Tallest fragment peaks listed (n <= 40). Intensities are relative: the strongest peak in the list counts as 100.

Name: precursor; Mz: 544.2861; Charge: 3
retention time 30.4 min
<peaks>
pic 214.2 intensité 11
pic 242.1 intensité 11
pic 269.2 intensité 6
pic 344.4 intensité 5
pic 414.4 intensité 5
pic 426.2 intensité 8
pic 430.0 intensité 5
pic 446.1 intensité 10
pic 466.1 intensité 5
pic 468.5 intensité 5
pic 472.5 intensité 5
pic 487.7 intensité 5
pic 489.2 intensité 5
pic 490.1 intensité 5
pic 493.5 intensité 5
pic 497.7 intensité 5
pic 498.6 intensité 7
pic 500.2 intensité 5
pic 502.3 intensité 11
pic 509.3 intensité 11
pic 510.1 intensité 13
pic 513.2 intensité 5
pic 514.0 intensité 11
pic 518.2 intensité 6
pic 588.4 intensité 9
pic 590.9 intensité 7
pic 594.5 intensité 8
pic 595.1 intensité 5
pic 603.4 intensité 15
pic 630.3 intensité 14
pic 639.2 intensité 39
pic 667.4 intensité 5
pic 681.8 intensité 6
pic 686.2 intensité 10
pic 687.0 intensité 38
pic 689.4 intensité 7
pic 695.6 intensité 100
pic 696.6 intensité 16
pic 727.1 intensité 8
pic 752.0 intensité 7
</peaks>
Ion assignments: 588.4 y5; 689.4 y6; 603.4 y11²⁺; 639.2 y12²⁺; 695.6 y13²⁺; 752.0 y14²⁺; 242.1 b2; 426.2 b4
Best hit: [+57.0215]-ALLAGKDSETGENIR (outside chance, 35%)
Measured neutral mass: 1629.836 Da

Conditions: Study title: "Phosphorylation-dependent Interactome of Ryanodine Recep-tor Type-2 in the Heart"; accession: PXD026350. The sample analysed here came from Mus musculus. Protease used: trypsin. Spectra from LTQ Orbitrap Discovery, fragmentation method CID. Fragment masses are of low resolution, good to about 0.5 m/z.